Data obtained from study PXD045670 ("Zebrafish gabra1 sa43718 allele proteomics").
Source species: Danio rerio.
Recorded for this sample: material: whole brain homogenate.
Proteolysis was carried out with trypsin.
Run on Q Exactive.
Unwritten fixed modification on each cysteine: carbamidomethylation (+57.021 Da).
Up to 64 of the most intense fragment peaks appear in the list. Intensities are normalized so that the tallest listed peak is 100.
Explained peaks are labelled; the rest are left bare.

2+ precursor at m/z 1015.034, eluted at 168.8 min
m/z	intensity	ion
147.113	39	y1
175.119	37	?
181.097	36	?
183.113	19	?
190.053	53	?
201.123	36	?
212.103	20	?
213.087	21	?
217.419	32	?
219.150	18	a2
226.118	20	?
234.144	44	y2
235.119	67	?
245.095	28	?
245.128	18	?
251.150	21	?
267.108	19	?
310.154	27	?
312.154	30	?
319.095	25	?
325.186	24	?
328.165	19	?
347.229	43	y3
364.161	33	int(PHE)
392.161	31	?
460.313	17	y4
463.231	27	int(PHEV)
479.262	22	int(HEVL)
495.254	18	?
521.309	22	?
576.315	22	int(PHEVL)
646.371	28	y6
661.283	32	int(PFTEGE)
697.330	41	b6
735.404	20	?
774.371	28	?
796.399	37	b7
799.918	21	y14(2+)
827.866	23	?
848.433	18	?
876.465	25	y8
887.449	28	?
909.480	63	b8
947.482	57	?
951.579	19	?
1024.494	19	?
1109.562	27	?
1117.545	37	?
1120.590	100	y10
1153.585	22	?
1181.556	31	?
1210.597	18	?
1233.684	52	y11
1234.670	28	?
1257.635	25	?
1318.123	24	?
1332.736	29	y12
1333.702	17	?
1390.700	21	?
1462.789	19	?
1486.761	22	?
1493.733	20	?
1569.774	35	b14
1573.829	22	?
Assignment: FVSPHEVLPFTEGEILSK
Assignment confidence: firm
PTMs: none | Chemical formula: C95H145N21O28 | Intensity explained: 38% | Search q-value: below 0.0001 | Observed mass: 2028.053 Da | Stretches of unproven order: F1-P4, H5-E6, P9-F10, T11-E12, G13-E14